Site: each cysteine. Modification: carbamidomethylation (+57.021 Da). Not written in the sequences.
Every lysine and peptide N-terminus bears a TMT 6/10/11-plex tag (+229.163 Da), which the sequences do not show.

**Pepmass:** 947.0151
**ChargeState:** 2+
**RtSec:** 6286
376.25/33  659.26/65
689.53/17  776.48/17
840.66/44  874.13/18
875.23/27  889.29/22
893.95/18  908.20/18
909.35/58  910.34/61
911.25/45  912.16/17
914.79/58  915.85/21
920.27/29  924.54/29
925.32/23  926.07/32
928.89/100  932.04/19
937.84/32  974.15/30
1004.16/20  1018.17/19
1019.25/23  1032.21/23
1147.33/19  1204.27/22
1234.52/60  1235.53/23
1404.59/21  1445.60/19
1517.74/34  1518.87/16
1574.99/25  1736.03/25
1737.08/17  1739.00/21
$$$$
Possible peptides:
1. EGQDSEELSSLIK (0.99)
Mods: only the fixed ones; Precursor mass error: +0.6 ppm; Intensity explained: 35%; Bond coverage: 8 of 12; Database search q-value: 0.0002; Taxon: Homo sapiens; Observed mass: 1892.016 Da; Order not fixed by the main ion series: E1-D4, S10-L11
Fragment annotation: y1 (376.25) | b4 (659.26) | y4 (689.53) | y5 (776.48) | b6 (875.23) | y6 (889.29) | prec-H2O 2+ (937.84) | b7 (1004.16) | y8 (1147.33) | b9 (1204.27) | y9 (1234.52) | y9 isotope (1235.53) | b11 (1404.59) | b12 (1517.74) | b12 isotope (1518.87)

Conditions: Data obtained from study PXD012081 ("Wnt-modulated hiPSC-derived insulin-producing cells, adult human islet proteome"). Sample origin: Homo sapiens. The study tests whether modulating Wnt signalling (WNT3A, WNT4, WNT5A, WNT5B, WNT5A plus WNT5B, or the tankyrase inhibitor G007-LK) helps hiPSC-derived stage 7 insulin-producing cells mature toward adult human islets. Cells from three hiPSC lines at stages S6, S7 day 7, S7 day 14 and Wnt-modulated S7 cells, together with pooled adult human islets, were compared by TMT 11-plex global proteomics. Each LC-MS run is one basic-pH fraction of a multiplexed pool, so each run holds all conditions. Conditions of this sample: run type: fraction series; material: hiPSC-derived pancreatic endocrine cells and adult pancreatic islets (mixed in TMT pool); extract: basic pH reversed-phase peptide fraction. The enzyme used for digestion was trypsin. Precursors were fragmented using CID; instrument: Orbitrap Fusion. Fragment m/z values are accurate only to about 0.5.